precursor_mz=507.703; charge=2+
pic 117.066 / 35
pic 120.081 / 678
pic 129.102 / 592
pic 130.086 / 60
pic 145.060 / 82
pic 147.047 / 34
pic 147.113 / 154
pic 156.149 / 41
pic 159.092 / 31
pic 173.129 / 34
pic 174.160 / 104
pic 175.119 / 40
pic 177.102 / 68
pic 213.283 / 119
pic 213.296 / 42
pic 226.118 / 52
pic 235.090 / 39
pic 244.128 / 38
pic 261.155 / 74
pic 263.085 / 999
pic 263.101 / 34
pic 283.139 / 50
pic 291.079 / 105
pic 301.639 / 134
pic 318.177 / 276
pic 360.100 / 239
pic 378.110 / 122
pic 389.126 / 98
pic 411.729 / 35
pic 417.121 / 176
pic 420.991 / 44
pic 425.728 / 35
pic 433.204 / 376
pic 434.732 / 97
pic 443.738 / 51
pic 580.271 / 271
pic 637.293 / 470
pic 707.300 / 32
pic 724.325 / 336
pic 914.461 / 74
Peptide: C[+39.9949]FSGFDGNK
Conf.: likely
Fragment ions: 117.07 internal-SG-CO | 120.08 F immonium | 129.10 y1-H2O | 130.09 y1-NH3 | 145.06 internal-SG | 147.11 y1 | 244.13 y2-NH3 | 261.16 y2 | 263.09 a2 | 263.10 internal-FD | 291.08 b2 | 318.18 y3 | 360.10 b3-H2O | 378.11 b3 | 417.12 b4-H2O | 433.20 y4 | 580.27 y5 | 637.29 y6 | 707.30 y7-NH3 | 724.33 y7

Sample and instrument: The specimen is from Xenopus laevis. Conditions of this sample: material: calvaria bone (frontoparietal); time: stage NF60 (metamorphic tadpole). Enzymatic digestion was performed using trypsin. The instrument was Q Exactive HF-X. Processing: isotope clusters collapsed and converted to charge 1; other peaks left as measured.